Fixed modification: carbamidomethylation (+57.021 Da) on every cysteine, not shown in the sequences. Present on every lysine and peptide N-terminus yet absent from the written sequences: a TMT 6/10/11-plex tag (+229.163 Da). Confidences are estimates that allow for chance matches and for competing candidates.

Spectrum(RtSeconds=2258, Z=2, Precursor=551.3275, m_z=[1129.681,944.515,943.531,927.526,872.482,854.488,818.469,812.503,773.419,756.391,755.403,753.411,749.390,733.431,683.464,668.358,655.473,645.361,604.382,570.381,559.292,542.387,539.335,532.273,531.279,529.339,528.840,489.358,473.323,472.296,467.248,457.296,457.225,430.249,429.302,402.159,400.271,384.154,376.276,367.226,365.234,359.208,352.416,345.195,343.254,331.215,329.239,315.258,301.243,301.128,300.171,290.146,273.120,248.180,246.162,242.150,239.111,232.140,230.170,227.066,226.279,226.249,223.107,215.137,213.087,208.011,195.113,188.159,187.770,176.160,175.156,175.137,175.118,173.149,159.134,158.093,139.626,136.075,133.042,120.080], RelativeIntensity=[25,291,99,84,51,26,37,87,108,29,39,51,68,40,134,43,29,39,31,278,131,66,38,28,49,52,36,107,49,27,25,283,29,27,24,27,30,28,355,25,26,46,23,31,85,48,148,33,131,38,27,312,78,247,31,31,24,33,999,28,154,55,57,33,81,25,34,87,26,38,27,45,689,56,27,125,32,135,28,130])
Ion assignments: y1 +R at 175.118, y2 +D at 290.146, y4 +IE at 532.273, y5 +L at 645.361, y6 +Q at 773.419, b1 +V at 329.239, b2 +Q at 457.296, b3 +L at 570.381, b4 +I at 683.464, b5 +E at 812.503, b6 +D at 927.526, y1-NH3 at 158.093, y2-NH3 at 273.120, y3-NH3 at 402.159, y6-H2O at 755.403, y6-NH3 at 756.391, a1 at 301.243, a2 at 429.302, a3 at 542.387, a4 at 655.473, intact tag at 230.170
Top candidate: VQLIEDR - 95%
Mods: only the fixed ones | Chemical formula: C45[13C]4H85N12[15N]O15 | Calculated mass: 1100.6393 Da | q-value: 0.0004 | Measured neutral mass: 1100.640 Da | Stretches of unproven order: none

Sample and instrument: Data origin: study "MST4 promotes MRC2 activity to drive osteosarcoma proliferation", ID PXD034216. Sample source (organism): Homo sapiens. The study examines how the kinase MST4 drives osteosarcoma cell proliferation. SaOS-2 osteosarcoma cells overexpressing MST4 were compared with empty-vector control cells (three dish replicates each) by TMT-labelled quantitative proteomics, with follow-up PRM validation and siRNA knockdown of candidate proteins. Sample conditions: strain: SaOS-2; material: osteosarcoma cells; tmt mix: MST4 overexpression and empty vector control, three replicates each. Protein digestion was performed with trypsin. Recorded with HCD fragmentation (instrument: Orbitrap Fusion).